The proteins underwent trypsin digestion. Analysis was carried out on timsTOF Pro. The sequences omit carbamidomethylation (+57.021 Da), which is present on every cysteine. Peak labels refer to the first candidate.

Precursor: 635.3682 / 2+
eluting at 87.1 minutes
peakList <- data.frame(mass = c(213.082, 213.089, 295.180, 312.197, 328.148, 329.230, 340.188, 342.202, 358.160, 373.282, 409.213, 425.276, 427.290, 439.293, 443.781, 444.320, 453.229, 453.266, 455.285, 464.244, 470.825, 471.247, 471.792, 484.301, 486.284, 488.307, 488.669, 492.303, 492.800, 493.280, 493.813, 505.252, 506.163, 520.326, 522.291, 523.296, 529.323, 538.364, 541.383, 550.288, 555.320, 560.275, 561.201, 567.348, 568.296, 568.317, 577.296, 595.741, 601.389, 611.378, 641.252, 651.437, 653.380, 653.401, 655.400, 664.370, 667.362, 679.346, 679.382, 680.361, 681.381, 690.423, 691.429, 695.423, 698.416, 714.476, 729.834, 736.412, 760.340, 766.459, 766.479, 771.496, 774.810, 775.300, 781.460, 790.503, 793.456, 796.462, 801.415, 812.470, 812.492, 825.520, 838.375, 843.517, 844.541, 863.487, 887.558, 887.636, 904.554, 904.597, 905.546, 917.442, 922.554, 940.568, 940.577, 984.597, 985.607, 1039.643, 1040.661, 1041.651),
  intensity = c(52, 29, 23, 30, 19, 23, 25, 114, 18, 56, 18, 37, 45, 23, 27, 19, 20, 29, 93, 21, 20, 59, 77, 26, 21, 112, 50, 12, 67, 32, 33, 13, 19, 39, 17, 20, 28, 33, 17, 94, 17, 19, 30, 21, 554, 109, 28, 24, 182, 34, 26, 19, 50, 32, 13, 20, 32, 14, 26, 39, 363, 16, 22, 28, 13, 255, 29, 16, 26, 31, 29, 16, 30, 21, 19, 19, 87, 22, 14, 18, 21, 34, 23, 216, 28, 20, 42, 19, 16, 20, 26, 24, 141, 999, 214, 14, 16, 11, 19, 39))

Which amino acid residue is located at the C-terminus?
Lysine (K).

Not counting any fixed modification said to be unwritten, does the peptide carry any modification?
No.

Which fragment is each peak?
* 373.282 = y3 +ILK
* 488.307 = y4 +D
* 601.389 = y5 +L
* 714.476 = y6 +L
* 843.517 = y7 +E
* 940.568 = y8 +P
* 1039.643 = y9 +V
* 520.326 = y9++
* 825.520 = y7-H2O
* 922.554 = y8-H2O
* 213.089 = b2-H2O
* 409.213 = b4-H2O
* 340.188 = internal PEL
* 342.202 = internal LLD
* 455.285 = internal LLDI
* 471.247 = internal ELLD
* 568.296 = internal PELLD
* 681.381 = internal PELLDI

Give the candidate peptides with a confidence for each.
ETVPELLDILK
Est. probability: 99%

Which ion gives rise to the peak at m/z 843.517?
The ion y7 accounts for m/z 843.517: the last 7 residues (ELLDILK), charge 1+.

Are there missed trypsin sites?
No, none.